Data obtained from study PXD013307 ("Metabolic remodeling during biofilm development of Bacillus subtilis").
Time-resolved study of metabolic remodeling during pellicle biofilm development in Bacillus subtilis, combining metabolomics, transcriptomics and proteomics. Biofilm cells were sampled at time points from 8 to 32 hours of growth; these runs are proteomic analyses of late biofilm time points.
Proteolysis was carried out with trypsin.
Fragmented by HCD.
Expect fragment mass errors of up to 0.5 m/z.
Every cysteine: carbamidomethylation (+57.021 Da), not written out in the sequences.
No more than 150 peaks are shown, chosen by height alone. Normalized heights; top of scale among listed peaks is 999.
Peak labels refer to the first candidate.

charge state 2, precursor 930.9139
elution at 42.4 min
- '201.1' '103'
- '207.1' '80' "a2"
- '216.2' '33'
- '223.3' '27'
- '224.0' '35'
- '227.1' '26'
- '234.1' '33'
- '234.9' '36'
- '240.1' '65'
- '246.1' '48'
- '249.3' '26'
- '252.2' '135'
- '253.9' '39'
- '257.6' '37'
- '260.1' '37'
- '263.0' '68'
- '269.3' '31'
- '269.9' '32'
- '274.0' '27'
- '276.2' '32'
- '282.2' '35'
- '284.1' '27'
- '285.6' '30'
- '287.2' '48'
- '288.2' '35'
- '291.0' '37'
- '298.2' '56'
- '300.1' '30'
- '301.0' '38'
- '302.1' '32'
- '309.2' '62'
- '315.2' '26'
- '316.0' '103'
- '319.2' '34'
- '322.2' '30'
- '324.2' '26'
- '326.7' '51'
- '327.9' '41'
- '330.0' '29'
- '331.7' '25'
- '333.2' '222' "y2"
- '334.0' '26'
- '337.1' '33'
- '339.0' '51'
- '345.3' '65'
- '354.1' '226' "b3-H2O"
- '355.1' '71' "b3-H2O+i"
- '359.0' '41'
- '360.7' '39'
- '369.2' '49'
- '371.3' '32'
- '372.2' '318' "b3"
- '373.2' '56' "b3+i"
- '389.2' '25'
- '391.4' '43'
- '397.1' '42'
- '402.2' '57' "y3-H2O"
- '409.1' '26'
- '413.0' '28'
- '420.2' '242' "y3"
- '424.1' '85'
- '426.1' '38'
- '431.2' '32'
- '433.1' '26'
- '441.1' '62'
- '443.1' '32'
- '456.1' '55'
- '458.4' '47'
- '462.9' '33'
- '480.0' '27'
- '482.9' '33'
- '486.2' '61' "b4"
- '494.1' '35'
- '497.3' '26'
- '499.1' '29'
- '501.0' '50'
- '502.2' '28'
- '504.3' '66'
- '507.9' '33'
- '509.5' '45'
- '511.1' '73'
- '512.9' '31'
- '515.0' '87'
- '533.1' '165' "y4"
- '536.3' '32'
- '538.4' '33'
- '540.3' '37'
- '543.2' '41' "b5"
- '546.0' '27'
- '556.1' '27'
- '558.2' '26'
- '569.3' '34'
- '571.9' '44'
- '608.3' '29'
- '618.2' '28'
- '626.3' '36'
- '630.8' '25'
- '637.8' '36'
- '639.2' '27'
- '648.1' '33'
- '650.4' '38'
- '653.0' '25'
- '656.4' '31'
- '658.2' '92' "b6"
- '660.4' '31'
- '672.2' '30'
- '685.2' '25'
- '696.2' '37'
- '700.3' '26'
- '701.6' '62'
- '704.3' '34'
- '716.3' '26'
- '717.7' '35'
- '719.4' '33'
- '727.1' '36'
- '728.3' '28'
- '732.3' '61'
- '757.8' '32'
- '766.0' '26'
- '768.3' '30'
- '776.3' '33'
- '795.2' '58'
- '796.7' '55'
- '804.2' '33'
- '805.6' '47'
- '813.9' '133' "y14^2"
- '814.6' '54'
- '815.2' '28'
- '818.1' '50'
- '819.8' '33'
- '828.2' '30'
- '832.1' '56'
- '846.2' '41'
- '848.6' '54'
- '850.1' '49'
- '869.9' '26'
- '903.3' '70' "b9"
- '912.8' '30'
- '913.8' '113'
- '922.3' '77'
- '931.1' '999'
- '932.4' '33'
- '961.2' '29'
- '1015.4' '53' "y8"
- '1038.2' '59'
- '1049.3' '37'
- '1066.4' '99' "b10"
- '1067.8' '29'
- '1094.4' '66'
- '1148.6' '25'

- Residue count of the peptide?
  It has 16 residues.

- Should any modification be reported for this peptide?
  Nope.

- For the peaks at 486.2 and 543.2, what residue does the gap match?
  A gap of 57.0 fits glycine (G), residue mass 57.0.

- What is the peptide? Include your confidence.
    AYHNGDSTGYFDISWK (prob. 0.99)

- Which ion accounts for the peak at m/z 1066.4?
  m/z 1066.4 corresponds to b10, i.e. the first 10 residues (AYHNGDSTGY), charge 1+.

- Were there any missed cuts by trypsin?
  There are none.

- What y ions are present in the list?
  y2, y3, y4, y8 and y14.